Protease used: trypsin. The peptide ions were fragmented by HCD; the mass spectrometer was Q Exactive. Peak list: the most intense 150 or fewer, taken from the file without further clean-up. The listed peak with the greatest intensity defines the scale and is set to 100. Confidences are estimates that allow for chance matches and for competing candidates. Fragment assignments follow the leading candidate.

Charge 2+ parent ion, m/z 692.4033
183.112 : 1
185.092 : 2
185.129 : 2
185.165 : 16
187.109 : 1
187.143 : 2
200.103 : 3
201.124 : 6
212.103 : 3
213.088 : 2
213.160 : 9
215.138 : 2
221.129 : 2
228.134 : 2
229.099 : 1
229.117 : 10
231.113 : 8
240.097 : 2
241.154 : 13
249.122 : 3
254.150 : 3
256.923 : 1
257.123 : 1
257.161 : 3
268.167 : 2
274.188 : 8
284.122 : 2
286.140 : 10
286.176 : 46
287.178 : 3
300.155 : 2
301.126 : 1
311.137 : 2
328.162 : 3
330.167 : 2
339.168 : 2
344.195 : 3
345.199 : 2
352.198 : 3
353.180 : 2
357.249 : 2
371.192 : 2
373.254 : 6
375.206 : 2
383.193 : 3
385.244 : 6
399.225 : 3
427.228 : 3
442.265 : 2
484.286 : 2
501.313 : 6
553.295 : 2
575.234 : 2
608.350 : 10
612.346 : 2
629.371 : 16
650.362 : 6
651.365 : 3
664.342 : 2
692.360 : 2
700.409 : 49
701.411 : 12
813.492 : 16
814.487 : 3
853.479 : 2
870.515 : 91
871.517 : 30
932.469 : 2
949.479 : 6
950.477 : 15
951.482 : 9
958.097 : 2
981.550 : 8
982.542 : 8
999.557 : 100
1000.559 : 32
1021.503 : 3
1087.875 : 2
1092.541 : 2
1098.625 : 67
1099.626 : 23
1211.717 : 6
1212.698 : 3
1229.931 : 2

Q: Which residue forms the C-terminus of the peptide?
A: It is arginine (R).

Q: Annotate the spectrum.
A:
- 274.188: y2 +VR
- 373.254: y3 +V
- 501.313: y4 +Q
- 629.371: y5 +Q
- 700.409: y6 +A
- 813.492: y7 +I
- 870.515: y8 +G
- 999.557: y9 +E
- 1098.625: y10 +V
- 1211.717: y11 +I
- 286.176: b3 +TAI
- 385.244: b4 +V
- 257.161: y2-17
- 484.286: y4-17
- 612.346: y5-17
- 981.550: y9-18
- 268.167: b3-18
- 553.295: b6-18
- 357.249: a4
- 185.129: int(AI)
- 185.165: int(IV-28)
- 200.103: int(AQ)
- 201.124: int(VE-28)
- 213.160: int(IV)
- 228.134: int(QV)
- 229.117: int(VE)
- 257.123: int(QQ)
- 286.140: int(VEG)
- 300.155: int(EGI)
- 328.162: int(AQQ)
- 371.192: int(EGIA)
- 399.225: int(IVEG)
- 427.228: int(AQQV)
- 287.178: b3+i
- 701.411: y6+i
- 871.517: y8+i
- 1000.559: y9+i
- 1099.626: y10+i

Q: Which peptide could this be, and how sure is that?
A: TAIVEGIAQQVVR
Estimated confidence: near certain

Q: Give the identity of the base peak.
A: m/z 999.557 corresponds to y9, i.e. the last 9 residues (EGIAQQVVR), charge 1+.

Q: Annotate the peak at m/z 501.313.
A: It is y4 at m/z 501.313: the last 4 residues (QVVR), charge 1+.

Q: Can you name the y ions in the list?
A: y2, y3, y4, y5, y6, y7, y8, y9, y10 and y11.

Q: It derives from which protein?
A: ATP-dependent Clp protease subunit, heat shock protein 100 (HSP100) (LMXM_08_29_1270, E9ALU6), residues 212 to 224.